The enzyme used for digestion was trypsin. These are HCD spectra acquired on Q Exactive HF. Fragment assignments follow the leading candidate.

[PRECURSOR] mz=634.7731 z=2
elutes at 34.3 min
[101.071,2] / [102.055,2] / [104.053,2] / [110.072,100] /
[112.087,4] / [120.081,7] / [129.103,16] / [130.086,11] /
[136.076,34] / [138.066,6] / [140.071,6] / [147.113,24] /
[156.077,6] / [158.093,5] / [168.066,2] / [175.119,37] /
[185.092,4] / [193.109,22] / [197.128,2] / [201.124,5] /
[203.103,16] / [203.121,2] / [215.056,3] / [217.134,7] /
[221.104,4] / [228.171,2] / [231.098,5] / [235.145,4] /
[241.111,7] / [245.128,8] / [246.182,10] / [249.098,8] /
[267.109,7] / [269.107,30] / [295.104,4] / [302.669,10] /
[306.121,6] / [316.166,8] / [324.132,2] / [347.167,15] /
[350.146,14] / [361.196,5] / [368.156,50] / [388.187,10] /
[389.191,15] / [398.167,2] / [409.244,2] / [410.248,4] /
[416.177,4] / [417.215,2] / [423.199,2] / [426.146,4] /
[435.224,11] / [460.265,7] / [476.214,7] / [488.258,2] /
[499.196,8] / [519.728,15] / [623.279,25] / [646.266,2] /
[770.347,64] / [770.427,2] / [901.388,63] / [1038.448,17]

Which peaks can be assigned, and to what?
175.119 → y1 +R
347.167 → y3 +GD
476.214 → y4 +E
623.279 → y5 +F
770.347 → y6 +F
901.388 → y7 +M
1038.448 → y8 +H
519.728 → y8^2+
231.098 → b2 +TE
368.156 → b3 +H
499.196 → b4 +M
646.266 → b5 +F
158.093 → y1-17
350.146 → b3-18
203.103 → a2
241.111 → internal-HM-28
249.098 → internal-EH-18
267.109 → internal-EH
269.107 → internal-HM
416.177 → internal-HMF
102.055 → imm. E
104.053 → imm. M
110.072 → imm. H
112.087 → imm. R-17
120.081 → imm. F

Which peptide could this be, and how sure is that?
#1 TEHMFFEGDR	99%

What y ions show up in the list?
y1, y3, y4, y5, y6, y7 and y8.

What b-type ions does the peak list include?
b2, b3, b4 and b5.

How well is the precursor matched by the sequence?
m/z (calc) = 634.7719; error = +1.9 ppm.